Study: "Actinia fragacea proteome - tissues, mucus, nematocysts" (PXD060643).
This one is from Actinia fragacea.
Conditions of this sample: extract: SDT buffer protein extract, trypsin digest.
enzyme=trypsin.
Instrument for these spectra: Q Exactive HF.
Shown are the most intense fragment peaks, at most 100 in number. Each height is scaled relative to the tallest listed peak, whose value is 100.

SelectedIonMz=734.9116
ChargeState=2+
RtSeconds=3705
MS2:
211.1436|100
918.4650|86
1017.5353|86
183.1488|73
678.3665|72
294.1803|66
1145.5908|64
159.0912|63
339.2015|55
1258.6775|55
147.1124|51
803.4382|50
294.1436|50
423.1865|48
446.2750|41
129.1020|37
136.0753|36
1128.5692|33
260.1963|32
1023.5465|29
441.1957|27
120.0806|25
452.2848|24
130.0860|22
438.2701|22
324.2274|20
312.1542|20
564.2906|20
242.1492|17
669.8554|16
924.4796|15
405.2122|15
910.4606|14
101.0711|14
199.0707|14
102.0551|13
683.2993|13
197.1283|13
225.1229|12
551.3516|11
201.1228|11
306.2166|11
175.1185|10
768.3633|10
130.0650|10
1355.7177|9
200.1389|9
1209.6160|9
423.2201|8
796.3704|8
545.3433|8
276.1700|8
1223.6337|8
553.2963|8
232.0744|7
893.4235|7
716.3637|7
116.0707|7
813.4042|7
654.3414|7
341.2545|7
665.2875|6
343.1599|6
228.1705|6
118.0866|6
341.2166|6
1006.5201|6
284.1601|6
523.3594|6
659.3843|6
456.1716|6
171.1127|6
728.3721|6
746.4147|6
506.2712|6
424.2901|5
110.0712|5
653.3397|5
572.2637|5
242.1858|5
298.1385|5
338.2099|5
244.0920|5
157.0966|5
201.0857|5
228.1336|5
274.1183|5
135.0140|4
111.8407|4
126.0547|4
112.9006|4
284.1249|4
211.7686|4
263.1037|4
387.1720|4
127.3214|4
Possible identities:
  LPLQVDGSNVWLK 99%
Modifications: none
Calculated mass: 1467.8086 Da
Error: +0.1 ppm
Intensity explained: 66%
Neutral mass: 1467.809 Da
Stretches of unproven order: none
Peak annotations:
ion	m/z
imm. Q	101.0711
y1-H2O	129.1020
y1-NH3	130.0860
y1	147.1124
imm. W	159.0912
a2	183.1488
int QV-CO	200.1389
b2	211.1436
int QV	228.1336
int LQ	242.1492
y2-H2O	242.1858
y2	260.1963
b3-H2O	306.2166
b3	324.2274
int PLQ	339.2015
int LQV	341.2166
int QVD	343.1599
a4	424.2901
int PLQV	438.2701
y3	446.2750
b4	452.2848
a5	523.3594
y4	545.3433
b5	551.3516
int PLQVD	553.2963
y10-H2O++	564.2906
y5	659.3843
y12-NH3++	669.8554
y12++	678.3665
y6	746.4147
y7	803.4382
y8	918.4650
b9	924.4796
b10-NH3	1006.5201
y9	1017.5353
b10	1023.5465
y10-NH3	1128.5692
y10	1145.5908
b11	1209.6160
y11	1258.6775
y12	1355.7177